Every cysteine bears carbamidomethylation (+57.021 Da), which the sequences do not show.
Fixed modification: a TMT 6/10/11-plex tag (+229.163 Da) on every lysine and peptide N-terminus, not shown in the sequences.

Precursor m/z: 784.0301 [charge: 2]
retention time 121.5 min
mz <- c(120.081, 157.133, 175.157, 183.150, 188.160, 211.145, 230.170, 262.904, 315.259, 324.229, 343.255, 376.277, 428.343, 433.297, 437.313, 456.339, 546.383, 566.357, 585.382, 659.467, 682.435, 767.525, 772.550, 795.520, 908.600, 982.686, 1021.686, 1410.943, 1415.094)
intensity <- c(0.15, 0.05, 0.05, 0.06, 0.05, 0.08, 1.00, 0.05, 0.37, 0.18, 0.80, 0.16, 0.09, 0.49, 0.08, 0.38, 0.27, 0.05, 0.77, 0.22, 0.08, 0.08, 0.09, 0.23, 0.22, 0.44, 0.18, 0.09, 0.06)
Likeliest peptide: LLEPLLLLGK (near certain)
Monoisotopic mass: 1566.0526 Da; Error: -4.4 ppm; Cleavages seen: 9 of 9; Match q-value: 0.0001; Protein: Small ribosomal subunit protein uS9 (rps16, Q1LWH1)
Peaks accounted for: [(230.170, "whole tag"), (343.255, "b1"), (585.382, "b3"), (433.297, "y2"), (982.686, "y7"), (456.339, "b2"), (315.259, "a1"), (546.383, "y3"), (795.520, "b5"), (659.467, "y4"), (908.600, "b6"), (324.229, "internal-PLL"), (1021.686, "b7"), (376.277, "y1"), (428.343, "a2"), (772.550, "y5"), (211.145, "internal-PL"), (682.435, "b4"), (767.525, "a5"), (437.313, "internal-PLLL"), (183.150, "internal-PL-CO")]

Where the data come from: Sample: Danio rerio. Sample conditions: material: liver; time: 21 days exposure. The proteins underwent trypsin digestion. Source instrument: Q Exactive.